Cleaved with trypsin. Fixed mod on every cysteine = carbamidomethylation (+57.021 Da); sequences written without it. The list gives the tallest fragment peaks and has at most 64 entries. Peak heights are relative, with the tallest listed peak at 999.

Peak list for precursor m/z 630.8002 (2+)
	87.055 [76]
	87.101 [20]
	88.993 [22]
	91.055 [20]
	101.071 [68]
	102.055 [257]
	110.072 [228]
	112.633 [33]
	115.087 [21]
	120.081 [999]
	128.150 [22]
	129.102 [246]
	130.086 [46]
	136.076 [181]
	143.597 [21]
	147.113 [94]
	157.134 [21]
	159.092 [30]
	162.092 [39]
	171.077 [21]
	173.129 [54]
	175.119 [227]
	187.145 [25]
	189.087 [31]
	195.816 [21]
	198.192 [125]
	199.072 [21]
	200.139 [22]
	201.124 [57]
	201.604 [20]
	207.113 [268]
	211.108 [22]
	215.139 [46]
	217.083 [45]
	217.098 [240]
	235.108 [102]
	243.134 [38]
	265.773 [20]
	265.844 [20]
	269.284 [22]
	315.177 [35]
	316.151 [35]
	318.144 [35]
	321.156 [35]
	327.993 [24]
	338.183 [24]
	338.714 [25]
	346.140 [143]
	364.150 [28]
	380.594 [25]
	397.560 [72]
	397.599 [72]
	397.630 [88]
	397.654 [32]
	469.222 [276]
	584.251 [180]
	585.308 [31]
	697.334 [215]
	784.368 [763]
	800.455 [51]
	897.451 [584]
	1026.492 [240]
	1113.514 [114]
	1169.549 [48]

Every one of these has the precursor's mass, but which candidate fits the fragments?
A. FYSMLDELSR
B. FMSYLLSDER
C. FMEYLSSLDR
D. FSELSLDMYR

FSELSLDMYR (D). Matches among the b and y ions: 2 for A, 2 for B, 2 for C and 11 for D.

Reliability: 0.99
Peak labels: 102.055 -> E immonium, 120.081 -> F immonium, 136.076 -> Y immonium, 173.129 -> internal LS-CO, 175.119 -> y_1, 189.087 -> internal SE-CO, 199.072 -> internal SE-H2O, 201.124 -> internal LS, 207.113 -> a_2, 215.139 -> internal EL-CO, 217.083 -> internal SE, 217.098 -> b_2-H2O, 235.108 -> b_2, 243.134 -> internal EL, 316.151 -> internal SLD, 321.156 -> y_2-NH3, 338.183 -> y_2, 346.140 -> b_3-H2O, 364.150 -> b_3, 469.222 -> y_3, 584.251 -> y_4, 697.334 -> y_5, 784.368 -> y_6, 897.451 -> y_7, 1026.492 -> y_8, 1113.514 -> y_9